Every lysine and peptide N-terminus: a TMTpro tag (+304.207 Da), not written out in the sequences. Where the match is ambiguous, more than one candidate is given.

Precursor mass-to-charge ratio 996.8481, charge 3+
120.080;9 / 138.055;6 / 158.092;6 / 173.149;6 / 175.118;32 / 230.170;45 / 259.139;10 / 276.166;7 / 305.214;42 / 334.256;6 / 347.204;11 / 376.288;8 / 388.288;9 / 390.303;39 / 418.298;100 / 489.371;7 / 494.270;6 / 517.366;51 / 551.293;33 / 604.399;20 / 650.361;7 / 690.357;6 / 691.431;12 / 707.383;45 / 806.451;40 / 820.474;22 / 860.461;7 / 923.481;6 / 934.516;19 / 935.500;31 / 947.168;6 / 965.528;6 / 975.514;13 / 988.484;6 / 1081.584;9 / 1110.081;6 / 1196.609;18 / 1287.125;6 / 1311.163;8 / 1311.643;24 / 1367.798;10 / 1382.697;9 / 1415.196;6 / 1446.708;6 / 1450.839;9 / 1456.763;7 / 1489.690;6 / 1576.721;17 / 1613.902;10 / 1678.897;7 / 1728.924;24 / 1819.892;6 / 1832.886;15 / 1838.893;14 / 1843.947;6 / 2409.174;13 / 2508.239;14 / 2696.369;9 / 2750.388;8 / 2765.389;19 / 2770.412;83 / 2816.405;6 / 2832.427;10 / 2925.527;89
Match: LVSSENFDDYM(ox)KEVGVGFATR (secure, 99%)
Modified residues: oxidation on M11; Formula: C120[13C]14H208N28[15N]4O42S; Monoisotopic mass: 2987.5196 Da; Backbone bonds with an ion: 19 of 20; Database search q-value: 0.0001; Source protein: Fatty acid-binding protein, adipocyte (Fabp4, P04117); Position in protein: 11-31
Fragment annotation:
| m/z | ion |
|---|---|
| 175.118 | y1 |
| 276.166 | y2 |
| 347.204 | y3 |
| 494.270 | y4 |
| 551.293 | y5 |
| 650.361 | y6 |
| 707.383 | y7 |
| 806.451 | y8 |
| 935.500 | y9 |
| 1367.798 | y10 |
| 418.298 | b1 |
| 517.366 | b2 |
| 604.399 | b3 |
| 691.431 | b4 |
| 820.474 | b5 |
| 934.516 | b6 |
| 1081.584 | b7 |
| 1196.609 | b8 |
| 1311.643 | b9 |
| 158.092 | y1-NH3 |
| 259.139 | y2-NH3 |
| 690.357 | y7-NH3 |
| 1450.839 | y11-CH4SO |
| 1613.902 | y12-CH4SO |
| 1728.924 | y13-CH4SO |
| 1843.947 | y14-CH4SO |
| 390.303 | a1 |
| 489.371 | a2 |
| 975.514 | precursor-CH4SO^3 |
| 120.080 | imm F |
| 305.214 | intact tag |

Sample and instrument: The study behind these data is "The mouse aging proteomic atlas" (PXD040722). Derived from Mus musculus. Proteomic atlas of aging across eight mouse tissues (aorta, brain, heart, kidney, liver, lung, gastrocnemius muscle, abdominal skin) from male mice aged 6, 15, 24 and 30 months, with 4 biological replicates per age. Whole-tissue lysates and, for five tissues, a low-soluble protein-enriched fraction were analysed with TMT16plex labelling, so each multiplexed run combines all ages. The proteins underwent trypsin digestion. Mass spectrometer: Orbitrap Fusion Lumos.